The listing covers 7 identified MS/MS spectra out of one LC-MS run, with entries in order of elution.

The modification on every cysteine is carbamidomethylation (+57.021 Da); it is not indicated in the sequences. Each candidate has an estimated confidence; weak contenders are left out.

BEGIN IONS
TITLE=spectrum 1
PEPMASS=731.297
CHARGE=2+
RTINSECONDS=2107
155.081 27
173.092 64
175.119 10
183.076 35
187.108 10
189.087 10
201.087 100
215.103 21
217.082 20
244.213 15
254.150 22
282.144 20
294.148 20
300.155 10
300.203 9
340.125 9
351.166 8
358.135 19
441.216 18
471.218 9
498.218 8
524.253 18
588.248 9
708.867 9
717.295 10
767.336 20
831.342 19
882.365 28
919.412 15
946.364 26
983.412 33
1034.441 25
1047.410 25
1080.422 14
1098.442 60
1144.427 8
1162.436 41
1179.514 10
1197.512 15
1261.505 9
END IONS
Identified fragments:
173.092 → a(2)
183.076 → b(2)-H2O
187.108 → int VD-CO
189.087 → int DT-CO
201.087 → b(2)
215.103 → int VD
217.082 → int DT
282.144 → b(3)-H2O
294.148 → y(2)
300.155 → b(3)
441.216 → y(3)
498.218 → b(5)-H2O
524.253 → y(4)-CH4SO
588.248 → y(4)
717.295 → y(5)
767.336 → y(6)-CH4SO
831.342 → y(6)
882.365 → y(7)-CH4SO
946.364 → y(7)
983.412 → y(8)-CH4SO
1047.410 → y(8)
1098.442 → y(9)-CH4SO
1144.427 → y(9)-H2O
1162.436 → y(9)
1197.512 → y(10)-CH4SO
1261.505 → y(10)
Top hit: EAVDTDNEM[+15.9949]FM[+15.9949]K
Estimated confidence: 0.99

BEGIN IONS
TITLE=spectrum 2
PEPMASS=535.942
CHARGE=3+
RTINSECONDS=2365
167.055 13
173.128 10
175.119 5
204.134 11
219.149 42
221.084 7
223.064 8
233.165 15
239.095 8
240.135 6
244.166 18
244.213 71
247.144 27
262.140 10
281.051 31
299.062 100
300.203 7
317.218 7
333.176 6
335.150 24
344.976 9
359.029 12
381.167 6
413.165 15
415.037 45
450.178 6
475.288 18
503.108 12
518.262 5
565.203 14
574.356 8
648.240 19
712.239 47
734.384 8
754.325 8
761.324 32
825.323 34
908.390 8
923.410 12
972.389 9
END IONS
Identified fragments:
204.134 → y(2)
317.218 → y(3)
475.288 → y(5)
574.356 → y(6)
734.384 → y(7)
Top hit: CGKPITTNCVSALGK
Estimated confidence: 0.90
Probable second peptide in the scan: VFIM[+15.9949]DDCR, 2+, precursor 536.23. Ions: y(1) 175.119, b(2) 247.144, y(2) 335.150, y(3) 450.178, y(4) 565.203, y(5) 712.239, y(6) 825.323, y(7) 972.389

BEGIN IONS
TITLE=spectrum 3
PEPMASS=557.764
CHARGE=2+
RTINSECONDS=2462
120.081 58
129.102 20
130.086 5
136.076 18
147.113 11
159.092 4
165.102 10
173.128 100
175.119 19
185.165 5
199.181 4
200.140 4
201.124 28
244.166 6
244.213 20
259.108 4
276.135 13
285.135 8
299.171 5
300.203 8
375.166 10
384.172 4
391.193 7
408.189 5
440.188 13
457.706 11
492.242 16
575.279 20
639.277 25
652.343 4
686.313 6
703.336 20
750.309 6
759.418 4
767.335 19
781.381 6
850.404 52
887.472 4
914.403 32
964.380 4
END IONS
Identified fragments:
120.081 → imm(F)
173.128 → a(2)
175.119 → y(1)
201.124 → b(2)
276.135 → int FQ
375.166 → y(6)-H2O++
384.172 → y(6)++
391.193 → y(3)
457.706 → y(7)++
492.242 → y(4)
575.279 → y(5)-CH4SO
639.277 → y(5)
703.336 → y(6)-CH4SO
750.309 → y(6)-NH3
767.335 → y(6)
850.404 → y(7)-CH4SO
914.403 → y(7)
Top hit: SIFQM[+15.9949]TSER
Estimated confidence: 0.99

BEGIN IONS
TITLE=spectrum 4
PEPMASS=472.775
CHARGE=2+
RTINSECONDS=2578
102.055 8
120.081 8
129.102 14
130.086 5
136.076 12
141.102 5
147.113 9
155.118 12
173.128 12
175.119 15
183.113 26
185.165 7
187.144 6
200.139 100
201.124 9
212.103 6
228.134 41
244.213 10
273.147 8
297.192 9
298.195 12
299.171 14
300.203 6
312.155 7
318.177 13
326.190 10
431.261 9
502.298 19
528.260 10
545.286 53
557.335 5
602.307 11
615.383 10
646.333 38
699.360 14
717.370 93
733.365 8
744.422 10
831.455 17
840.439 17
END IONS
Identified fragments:
102.055 → imm(E)
129.102 → y(1)-H2O
130.086 → y(1)-NH3
147.113 → y(1)
173.128 → a(2)
183.113 → b(2)-H2O
201.124 → b(2)
312.155 → b(3)-H2O
318.177 → y(3)
431.261 → y(4)
502.298 → y(5)
615.383 → y(6)
744.422 → y(7)
831.455 → y(8)
Top hit: LSEIALNGK
Estimated confidence: 0.99
Probable second peptide in the scan: NLATPLCR, 2+, precursor 472.75. Ions: y(1) 175.119, b(2) 228.134, b(3) 299.171, y(4) 545.286, y(5) 646.333, y(6) 717.370

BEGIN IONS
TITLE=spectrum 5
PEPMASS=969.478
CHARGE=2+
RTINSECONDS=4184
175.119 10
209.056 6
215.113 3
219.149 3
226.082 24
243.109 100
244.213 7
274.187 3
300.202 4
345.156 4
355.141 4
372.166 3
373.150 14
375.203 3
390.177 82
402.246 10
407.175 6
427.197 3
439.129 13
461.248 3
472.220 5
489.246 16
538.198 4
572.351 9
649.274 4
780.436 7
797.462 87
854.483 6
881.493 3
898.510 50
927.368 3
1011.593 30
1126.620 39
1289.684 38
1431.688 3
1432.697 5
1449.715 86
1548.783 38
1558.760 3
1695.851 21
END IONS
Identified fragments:
175.119 → y(1)
215.113 → a(2)
226.082 → b(2)-NH3
243.109 → b(2)
274.187 → y(2)
372.166 → b(3)-H2O
373.150 → b(3)-NH3
375.203 → int QFV
390.177 → b(3)
402.246 → y(3)
407.175 → int FVC
439.129 → int CYD
461.248 → a(4)
472.220 → b(4)-NH3
489.246 → b(4)
538.198 → int VCYD
572.351 → y(5)
649.274 → b(5)
780.436 → y(7)-NH3
797.462 → y(7)
898.510 → y(8)
927.368 → b(7)
1011.593 → y(9)
1126.620 → y(10)
1289.684 → y(11)
1432.697 → y(12)-NH3
1449.715 → y(12)
1548.783 → y(13)
1695.851 → y(14)
Top hit: NQFVCYDITPQGLQVR
Estimated confidence: 0.99

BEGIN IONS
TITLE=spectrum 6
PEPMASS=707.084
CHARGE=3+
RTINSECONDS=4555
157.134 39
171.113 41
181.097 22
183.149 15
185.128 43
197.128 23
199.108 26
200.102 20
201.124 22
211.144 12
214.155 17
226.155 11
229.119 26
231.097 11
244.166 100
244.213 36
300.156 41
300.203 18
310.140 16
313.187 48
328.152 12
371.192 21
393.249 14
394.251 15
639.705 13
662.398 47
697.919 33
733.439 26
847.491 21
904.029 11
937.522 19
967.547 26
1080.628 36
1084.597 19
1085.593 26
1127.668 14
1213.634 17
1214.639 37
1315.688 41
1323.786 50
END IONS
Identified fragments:
157.134 → a(2)
185.128 → b(2)
226.155 → y(2)-H2O
244.166 → y(2)
300.156 → int DLA
313.187 → b(3)
371.192 → int DLAA
662.398 → y(12)++
697.919 → y(13)++
733.439 → y(14)++
847.491 → y(16)++
904.029 → y(17)++
1127.668 → y(10)
1323.786 → y(12)
Top hit: LAQIDLAAPVSEKELLALPK
Estimated confidence: 0.90

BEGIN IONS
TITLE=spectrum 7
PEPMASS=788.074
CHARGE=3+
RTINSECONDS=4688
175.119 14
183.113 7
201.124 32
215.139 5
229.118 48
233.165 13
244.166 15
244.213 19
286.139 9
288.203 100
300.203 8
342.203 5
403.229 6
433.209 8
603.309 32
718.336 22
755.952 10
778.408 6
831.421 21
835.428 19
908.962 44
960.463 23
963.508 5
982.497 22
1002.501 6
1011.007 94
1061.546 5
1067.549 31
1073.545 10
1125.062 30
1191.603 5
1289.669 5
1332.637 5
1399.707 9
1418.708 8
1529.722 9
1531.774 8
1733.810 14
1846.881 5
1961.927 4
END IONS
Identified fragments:
175.119 → y(1)
201.124 → a(2)
229.118 → b(2)
286.139 → int DIG
288.203 → y(2)
342.203 → b(3)
403.229 → y(3)
433.209 → int DIGF
603.309 → y(5)
718.336 → y(6)
778.408 → y(13)++
831.421 → y(7)
835.428 → y(14)++
908.962 → y(15)++
960.463 → y(8)
963.508 → b(8)
982.497 → y(16)++
1002.501 → y(17)-NH3++
1011.007 → y(17)++
1067.549 → y(18)++
1073.545 → y(9)
1125.062 → y(19)++
1289.669 → b(11)
1399.707 → y(12)
Top hit: IDIGFFNRPTQIEIDAEDIR
Estimated confidence: 0.99

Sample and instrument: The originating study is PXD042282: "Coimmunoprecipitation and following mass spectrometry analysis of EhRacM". The material is from Entamoeba histolytica HM-1:IMSS. Sample details: strain: HM-1:IMSS; material: trophozoites; genotype: HA-EhRacM overexpression; treatment: DSP crosslinking; medium: BIS medium; extract: anti-HA co-immunoprecipitation eluate. The peptides come from proteins digested with trypsin. Tandem mass spectra were obtained on Orbitrap Fusion Lumos.